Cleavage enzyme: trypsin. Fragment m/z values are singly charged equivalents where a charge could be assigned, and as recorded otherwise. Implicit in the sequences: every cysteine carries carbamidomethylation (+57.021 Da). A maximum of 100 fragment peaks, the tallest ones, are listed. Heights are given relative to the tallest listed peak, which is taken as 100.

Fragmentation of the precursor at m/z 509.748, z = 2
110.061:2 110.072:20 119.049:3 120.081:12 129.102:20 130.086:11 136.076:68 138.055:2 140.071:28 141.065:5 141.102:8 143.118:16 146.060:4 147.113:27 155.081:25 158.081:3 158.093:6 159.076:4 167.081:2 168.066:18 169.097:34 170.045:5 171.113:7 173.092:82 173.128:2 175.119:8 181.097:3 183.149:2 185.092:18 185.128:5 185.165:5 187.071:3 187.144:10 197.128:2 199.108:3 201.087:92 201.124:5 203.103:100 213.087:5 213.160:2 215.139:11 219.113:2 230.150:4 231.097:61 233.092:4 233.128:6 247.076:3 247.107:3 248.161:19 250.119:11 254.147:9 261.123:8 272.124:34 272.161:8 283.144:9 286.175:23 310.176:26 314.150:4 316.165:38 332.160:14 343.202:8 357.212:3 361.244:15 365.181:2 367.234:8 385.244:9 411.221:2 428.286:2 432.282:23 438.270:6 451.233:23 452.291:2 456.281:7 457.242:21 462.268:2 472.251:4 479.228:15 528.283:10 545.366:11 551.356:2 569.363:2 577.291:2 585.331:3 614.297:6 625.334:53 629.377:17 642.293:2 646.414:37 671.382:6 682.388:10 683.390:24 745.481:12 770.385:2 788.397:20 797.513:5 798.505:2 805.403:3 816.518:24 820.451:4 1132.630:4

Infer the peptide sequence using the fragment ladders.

Neutral mass 1017.481 Da (precursor m/z 509.748, 2+).

y series, reading in from the C-terminus, initial value water plus a proton (19.018):
y1 147.113: +128.095 = K
y2 310.176: +163.063 = Y
y3 457.242: +147.066 = F
y4 528.283: +71.041 = A
y5 625.334: +97.051 = P
y6 788.397: +163.063 = Y
Subtracting the last y ion from MH+: 230.09 = possibly E + T, or M + V (order not shown)

What the steps support is (230.09 Da)YPAFYK; they leave the rest open.

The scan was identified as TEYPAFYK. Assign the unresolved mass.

230.09 Da is TE, whose residues add up to 230.090.
Peptide mass: 1017.481 Da (calculated).

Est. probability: 0.99
Assigned peaks: a2 (203.103), Imm-Y (136.076), b2 (231.097), y5 (625.334), internal PAF (316.165), y1 (147.113), y2 (310.176), y3 (457.242), y1-H2O (129.102), y6 (788.397), internal YPAF (479.228), internal YPA (332.160), Imm-F (120.081), y1-NH3 (130.086), y4 (528.283), b2-H2O (213.087)